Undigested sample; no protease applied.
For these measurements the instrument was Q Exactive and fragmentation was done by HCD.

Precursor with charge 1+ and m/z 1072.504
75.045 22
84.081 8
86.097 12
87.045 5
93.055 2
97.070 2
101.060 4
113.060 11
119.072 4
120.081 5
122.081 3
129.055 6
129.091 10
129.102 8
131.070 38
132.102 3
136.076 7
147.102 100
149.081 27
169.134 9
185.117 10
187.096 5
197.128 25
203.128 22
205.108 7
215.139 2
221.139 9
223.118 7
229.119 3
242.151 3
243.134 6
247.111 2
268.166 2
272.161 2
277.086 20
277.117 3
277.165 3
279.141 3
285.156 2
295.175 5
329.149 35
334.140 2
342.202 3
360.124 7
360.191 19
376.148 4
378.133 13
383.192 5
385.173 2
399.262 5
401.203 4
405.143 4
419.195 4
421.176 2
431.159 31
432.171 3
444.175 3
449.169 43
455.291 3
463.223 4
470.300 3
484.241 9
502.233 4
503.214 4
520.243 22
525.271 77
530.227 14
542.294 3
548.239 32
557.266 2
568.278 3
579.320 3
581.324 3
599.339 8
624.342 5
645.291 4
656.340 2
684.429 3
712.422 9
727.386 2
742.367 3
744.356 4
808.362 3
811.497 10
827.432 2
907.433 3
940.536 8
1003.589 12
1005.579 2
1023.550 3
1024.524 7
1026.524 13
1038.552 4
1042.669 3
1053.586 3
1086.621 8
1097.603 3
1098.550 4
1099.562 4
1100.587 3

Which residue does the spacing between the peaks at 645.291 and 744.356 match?
Peak-to-peak difference 99.065; matches valine (V), residue mass 99.068.

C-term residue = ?
The residue is phenylalanine (F).

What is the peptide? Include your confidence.
M(ox)ETAVPVYF
Chance of being right: 99%

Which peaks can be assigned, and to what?
y4 = 525.271; b4 = 449.169; y2 = 329.149; b5 = 548.239; b4-18 = 431.159; a5 = 520.243; b2 = 277.086; int PVY = 360.191; b5-18 = 530.227; b3 = 378.133; b5-64 = 484.241; imm. Y = 136.076; y5 = 624.342; imm. F = 120.081; b7 = 744.356; b6 = 645.291; int ETAV = 401.203; int AVP = 268.166; a4 = 421.176; int TAV = 272.161; b4-64 = 385.173